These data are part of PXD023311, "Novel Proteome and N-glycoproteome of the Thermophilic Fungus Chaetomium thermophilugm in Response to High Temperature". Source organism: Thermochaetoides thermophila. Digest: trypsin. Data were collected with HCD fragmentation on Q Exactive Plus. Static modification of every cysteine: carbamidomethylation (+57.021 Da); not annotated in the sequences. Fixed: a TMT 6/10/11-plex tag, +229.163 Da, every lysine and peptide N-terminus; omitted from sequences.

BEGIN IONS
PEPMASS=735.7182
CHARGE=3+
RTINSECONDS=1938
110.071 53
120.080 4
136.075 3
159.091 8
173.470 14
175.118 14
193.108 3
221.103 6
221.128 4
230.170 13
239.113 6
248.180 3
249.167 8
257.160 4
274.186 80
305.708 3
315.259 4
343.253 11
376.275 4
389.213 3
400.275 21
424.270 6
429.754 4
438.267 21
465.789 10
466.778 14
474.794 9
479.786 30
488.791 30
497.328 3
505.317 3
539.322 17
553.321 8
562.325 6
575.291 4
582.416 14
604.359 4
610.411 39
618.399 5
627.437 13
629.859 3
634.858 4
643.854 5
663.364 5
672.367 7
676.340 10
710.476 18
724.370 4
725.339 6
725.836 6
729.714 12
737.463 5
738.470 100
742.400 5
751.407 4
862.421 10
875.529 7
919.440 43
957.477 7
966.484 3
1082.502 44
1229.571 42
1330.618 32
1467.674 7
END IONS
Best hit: IGPLQHTFYGWTWDVR (prob. 0.99)
Theoretical neutral mass: 2204.1370 Da
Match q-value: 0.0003
Measured neutral mass: 2204.133 Da
Explained peaks:
H immonium: 110.071
F immonium: 120.080
Y immonium: 136.075
W immonium: 159.091
y_1: 175.118
internal HT-18: 221.103
tag ion: 230.170
internal HT: 239.113
y_2-17: 257.160
y_2: 274.186
a_1: 315.259
b_1: 343.253
y_3: 389.213
b_2: 400.275
b_6-17(2+): 429.754
b_6(2+): 438.267
b_7-18(2+): 479.786
b_7(2+): 488.791
b_3: 497.328
b_8-18(2+): 553.321
b_8(2+): 562.325
y_4: 575.291
a_4: 582.416
b_4: 610.411
b_9(2+): 643.854
b_10-18(2+): 663.364
b_10(2+): 672.367
y_5: 676.340
a_5: 710.476
y_11-18(2+): 725.339
y_11-18(2+) 13C: 725.836
prec-18(3+): 729.714
b_5: 738.470
y_6: 862.421
b_6: 875.529
y_7: 919.440
b_14-18(2+): 957.477
b_14(2+): 966.484
y_8: 1082.502
y_9: 1229.571
y_10: 1330.618
y_11: 1467.674